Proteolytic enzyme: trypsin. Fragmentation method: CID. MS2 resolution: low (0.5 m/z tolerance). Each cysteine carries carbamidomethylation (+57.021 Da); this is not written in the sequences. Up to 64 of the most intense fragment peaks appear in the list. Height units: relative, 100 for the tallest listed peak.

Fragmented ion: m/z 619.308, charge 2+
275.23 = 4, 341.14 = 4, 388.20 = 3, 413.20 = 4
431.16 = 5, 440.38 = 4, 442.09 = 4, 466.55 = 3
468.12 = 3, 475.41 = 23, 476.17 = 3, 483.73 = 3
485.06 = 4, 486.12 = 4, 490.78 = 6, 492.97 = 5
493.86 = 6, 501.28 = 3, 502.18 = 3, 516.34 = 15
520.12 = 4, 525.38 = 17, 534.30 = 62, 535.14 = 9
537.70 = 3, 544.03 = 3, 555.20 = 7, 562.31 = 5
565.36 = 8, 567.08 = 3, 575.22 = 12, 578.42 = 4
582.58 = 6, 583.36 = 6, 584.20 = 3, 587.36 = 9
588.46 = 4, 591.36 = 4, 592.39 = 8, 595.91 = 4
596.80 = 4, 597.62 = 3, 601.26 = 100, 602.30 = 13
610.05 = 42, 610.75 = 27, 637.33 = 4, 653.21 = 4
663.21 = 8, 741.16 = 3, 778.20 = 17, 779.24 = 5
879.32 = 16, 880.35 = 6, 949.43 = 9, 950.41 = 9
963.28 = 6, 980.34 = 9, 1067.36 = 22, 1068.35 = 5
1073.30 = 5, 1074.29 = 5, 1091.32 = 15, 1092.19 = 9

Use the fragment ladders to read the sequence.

In neutral form, the 2+ precursor at m/z 619.308 has a mass of 1236.601 Da.

y ladder, starting at 19.018 for water plus a proton, read from the C-terminus:
y? 388.20: +369.18 = a stretch of undetermined residues
y? 535.14: +146.94 = a gap consistent with F, or M(+15.99)
y? 663.21: +128.07 = K/Q
y? 778.20: +114.99 = D
y? 879.32: +101.12 = T
y? 980.34: +101.02 = T
y? 1067.36: +87.02 = S
MH+ exceeds the last y ion by 170.25, corresponding to possibly A + V, or G + L/I (order not shown)

From the N-terminus, the b series, with one proton (1.007) as its origin:
b? 575.22: +574.21 = a stretch of undetermined residues
b? 1091.32: +516.10 = a stretch of undetermined residues
Gap between the last b ion and the whole peptide (MH+, less water): 128.28 = K/Q

Joining the ladders at b 1091.32 and y 388.20: 240.90 = possibly K/Q + L/I (order not shown)

Partial sequence: [170.25 Da]STTD(K/Q)[146.94 Da][240.90 Da](K/Q).

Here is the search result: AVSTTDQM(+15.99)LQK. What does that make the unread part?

170.25 = AV (calculated 170.106)
146.94 = M(+15.99) (calculated 147.035)
240.90 = LQ (calculated 241.143)
Whole peptide: calculated 1236.602 Da, measured 1236.601.

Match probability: 99%
Ion assignments: 341.14 (b(4)-H2O) | 388.20 (y(3)) | 442.09 (b(5)-H2O) | 534.30 (y(9)^2+) | 535.14 (y(4)) | 575.22 (b(6)) | 610.05 (p-H2O^2+) | 663.21 (y(5)) | 778.20 (y(6)) | 779.24 (y(6) iso1) | 879.32 (y(7)) | 880.35 (y(7) iso1) | 980.34 (y(8)) | 1067.36 (y(9)) | 1068.35 (y(9) iso1) | 1073.30 (b(10)-H2O) | 1091.32 (b(10)) | 1092.19 (b(10) iso1)